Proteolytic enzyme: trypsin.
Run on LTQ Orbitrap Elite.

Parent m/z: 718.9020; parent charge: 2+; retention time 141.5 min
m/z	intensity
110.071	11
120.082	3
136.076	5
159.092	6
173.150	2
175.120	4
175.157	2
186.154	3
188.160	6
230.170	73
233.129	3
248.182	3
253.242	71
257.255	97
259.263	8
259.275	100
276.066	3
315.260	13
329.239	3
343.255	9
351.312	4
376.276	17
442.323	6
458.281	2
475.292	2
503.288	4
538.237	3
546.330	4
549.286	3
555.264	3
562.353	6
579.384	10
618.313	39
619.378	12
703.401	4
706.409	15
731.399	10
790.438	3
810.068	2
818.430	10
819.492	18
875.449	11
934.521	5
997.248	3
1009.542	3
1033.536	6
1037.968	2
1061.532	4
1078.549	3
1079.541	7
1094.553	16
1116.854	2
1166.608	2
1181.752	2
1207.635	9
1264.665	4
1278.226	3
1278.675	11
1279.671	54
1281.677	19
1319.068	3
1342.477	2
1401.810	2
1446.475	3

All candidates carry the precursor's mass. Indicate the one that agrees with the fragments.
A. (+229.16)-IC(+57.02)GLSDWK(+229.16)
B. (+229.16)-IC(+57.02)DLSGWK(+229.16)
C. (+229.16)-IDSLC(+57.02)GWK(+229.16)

B fits best.

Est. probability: 0.99
Peak annotations: 376.28 is y1, 562.35 is y2, 619.38 is y3, 706.41 is y4, 819.49 is y5, 934.52 is y6, 1094.55 is y7, 343.26 is b1, 503.29 is b2, 618.31 is b3, 731.40 is b4, 818.43 is b5, 875.45 is b6, 1061.53 is b7, 315.26 is a1, 475.29 is a2, 703.40 is a4, 790.44 is a5, 1033.54 is a7, 159.09 is imm(W), 230.17 is intact tag